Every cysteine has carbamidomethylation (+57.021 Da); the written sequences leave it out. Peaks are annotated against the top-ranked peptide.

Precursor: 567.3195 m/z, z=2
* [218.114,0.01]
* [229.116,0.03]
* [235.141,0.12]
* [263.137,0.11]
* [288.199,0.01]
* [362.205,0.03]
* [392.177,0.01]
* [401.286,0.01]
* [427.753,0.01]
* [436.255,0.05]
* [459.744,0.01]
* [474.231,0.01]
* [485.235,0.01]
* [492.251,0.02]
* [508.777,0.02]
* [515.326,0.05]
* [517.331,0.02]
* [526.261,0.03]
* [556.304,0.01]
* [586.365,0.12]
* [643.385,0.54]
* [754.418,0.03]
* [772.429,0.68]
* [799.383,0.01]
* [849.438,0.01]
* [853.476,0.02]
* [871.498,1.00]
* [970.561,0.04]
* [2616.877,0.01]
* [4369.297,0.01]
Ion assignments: 288.20 -> y2, 401.29 -> y3, 515.33 -> y4, 586.37 -> y5, 643.39 -> y6, 772.43 -> y7, 871.50 -> y8, 436.26 -> y8++, 970.56 -> y9, 263.14 -> b2, 362.21 -> b3, 754.42 -> y7-H2O, 853.48 -> y8-H2O, 235.14 -> a2, 229.12 -> internal VE
Rank 1: YVVEGANLIR
Probability: 99%
Calculated mass: 1132.6241 Da
Share of listed intensity explained: 93%
Backbone bonds with an ion: 8 of 9
Measured neutral mass: 1132.624 Da
Residues whose order the peaks leave open: I9-R10

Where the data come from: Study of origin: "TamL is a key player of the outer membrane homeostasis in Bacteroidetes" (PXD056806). Organism of origin: Flavobacterium johnsoniae. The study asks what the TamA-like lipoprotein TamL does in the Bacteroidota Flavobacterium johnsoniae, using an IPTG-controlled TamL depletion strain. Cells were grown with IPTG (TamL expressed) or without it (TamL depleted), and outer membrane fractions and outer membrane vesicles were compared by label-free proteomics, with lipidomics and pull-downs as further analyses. Experimental condition: medium: CYE medium. The digest was prepared with trypsin. Measurements were performed with timsTOF Pro as the instrument.